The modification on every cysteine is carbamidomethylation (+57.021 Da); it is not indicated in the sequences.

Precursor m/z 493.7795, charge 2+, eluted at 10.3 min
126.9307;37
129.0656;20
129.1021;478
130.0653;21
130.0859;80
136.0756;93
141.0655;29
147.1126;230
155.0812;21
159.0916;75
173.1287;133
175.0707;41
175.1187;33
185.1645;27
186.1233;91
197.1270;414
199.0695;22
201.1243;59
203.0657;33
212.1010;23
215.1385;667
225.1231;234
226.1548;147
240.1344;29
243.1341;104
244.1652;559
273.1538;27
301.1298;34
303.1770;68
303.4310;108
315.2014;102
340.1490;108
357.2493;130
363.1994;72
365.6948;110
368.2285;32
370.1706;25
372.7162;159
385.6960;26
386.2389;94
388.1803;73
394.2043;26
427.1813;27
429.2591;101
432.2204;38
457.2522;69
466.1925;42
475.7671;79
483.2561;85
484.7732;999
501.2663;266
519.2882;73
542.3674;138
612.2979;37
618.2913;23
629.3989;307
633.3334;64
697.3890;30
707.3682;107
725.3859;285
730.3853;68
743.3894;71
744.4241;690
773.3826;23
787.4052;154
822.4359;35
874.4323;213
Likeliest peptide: ELDSGKLPK
Match probability: 99%
PTMs: none | Calculated mass: 985.5444 Da | Error: +0.0 ppm | Matched intensity: 69% | Cleavages seen: 7 of 8 | Observed mass: 985.544 Da
Fragment assignments: parent-H2O²⁺ = 484.7732; y7 = 744.4241; a2 = 215.1385; y2 = 244.1652; y1-H2O = 129.1021; y6 = 629.3989; b7-H2O = 725.3859; b2-H2O = 225.1231; y1 = 147.1126; y7²⁺ = 372.7162; y2-H2O = 226.1548; y5 = 542.3674; y3 = 357.2493; b3-H2O = 340.1490; b2 = 243.1341; y6²⁺ = 315.2014; y8²⁺ = 429.2591; internal SGKL = 386.2389; internal GK = 186.1233; y1-NH3 = 130.0859; internal DSGK = 388.1803; b7-H2O²⁺ = 363.1994; b7 = 743.3894; internal DS-CO = 175.0707; b6-H2O = 612.2979; b8-H2O = 822.4359; internal DS = 203.0657; internal SGK = 273.1538; b4-H2O = 427.1813

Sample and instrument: The proteins were cleaved with trypsin. Fragmentation type: HCD.